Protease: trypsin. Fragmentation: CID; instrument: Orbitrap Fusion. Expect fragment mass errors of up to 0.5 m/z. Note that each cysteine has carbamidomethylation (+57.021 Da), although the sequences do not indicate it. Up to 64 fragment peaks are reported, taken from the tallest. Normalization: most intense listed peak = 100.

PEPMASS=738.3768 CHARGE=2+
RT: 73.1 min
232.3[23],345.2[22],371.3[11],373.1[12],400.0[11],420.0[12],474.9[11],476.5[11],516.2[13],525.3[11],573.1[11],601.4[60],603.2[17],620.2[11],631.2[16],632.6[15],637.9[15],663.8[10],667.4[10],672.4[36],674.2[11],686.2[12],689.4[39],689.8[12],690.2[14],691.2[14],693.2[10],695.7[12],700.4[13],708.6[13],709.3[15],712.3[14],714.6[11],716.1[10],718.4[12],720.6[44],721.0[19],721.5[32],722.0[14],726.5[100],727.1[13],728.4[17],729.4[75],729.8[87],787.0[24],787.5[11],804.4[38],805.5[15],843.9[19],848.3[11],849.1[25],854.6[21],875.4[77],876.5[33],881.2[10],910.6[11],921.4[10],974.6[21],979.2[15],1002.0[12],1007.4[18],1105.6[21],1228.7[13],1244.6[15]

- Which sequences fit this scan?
  LEQMVADGSTVLGR [very strong]

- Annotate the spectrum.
  729.8	p-18^2+
875.4	y9
601.4	b5
689.4	y7
804.4	y8
672.4	b6
876.5	y9 M+1
232.3	y2
345.2	y3
1105.6	y11
974.6	y10
805.5	y8 M+1
1244.6	b12
632.6	y6
371.3	b3
787.5	b7